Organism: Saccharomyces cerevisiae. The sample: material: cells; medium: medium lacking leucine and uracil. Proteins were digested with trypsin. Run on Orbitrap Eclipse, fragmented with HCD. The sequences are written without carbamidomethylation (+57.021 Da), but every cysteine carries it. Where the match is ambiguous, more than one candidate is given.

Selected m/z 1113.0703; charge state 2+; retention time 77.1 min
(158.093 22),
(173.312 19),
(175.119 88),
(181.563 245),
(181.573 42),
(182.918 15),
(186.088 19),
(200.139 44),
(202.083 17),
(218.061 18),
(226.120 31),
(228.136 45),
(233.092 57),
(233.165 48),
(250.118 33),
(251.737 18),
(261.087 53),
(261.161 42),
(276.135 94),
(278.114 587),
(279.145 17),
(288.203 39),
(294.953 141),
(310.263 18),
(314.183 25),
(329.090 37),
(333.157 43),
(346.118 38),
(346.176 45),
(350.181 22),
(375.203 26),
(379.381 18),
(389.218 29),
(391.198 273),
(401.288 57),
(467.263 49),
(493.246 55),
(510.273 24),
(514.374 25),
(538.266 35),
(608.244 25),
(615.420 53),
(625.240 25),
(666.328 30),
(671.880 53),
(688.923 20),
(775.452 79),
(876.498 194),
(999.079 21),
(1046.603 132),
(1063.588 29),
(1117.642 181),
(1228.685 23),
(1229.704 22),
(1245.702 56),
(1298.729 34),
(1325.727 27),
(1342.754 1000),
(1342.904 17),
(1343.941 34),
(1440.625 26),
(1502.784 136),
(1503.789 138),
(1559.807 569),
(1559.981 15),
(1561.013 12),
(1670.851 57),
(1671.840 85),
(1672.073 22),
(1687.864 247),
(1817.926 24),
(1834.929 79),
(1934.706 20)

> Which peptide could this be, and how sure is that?
YNLFQGCPQAK(ac)TCTLLLR
ID confidence: secure
Other contenders: none

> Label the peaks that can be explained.
158.093 → y1-NH3+
175.119 → y1+
186.088 → int(QG)
200.139 → int(NL-CO)
218.061 → int(GC)
226.120 → int(PQ)
228.136 → int(NL)
233.165 → int(LF-CO)
250.118 → a2+
261.087 → b2-NH3+
261.161 → int(LF)
276.135 → int(FQ)
278.114 → b2+
288.203 → y2+
333.157 → int(FQG)
346.118 → int(QGC)
375.203 → int(NLF)
389.218 → int(LFQ)
391.198 → b3+
401.288 → y3+
467.263 → int(PQAK(ac))
510.273 → a4+
514.374 → y4+
538.266 → b4+
615.420 → y5+
666.328 → b5+
671.880 → y11++
775.452 → y6+
876.498 → y7+
1046.603 → y8+
1117.642 → y9+
1228.685 → y10-NH3+
1245.702 → y10+
1325.727 → y11-NH3+
1342.754 → y11+
1502.784 → y12+
1503.789 → y12+ iso1
1559.807 → y13+
1670.851 → y14-NH3+
1671.840 → y14-NH3+ iso1
1687.864 → y14+
1834.929 → y15+

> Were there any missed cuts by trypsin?
There are none.

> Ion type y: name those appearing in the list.
y1, y2, y3, y4, y5, y6, y7, y8, y9, y10, y11, y12, y13, y14 and y15.

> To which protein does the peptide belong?
T-complex protein 1 subunit eta (CCT7, P42943), residues 362 to 379.

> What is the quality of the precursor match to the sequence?
theoretical_mz=1113.0639; error=+5.7 ppm.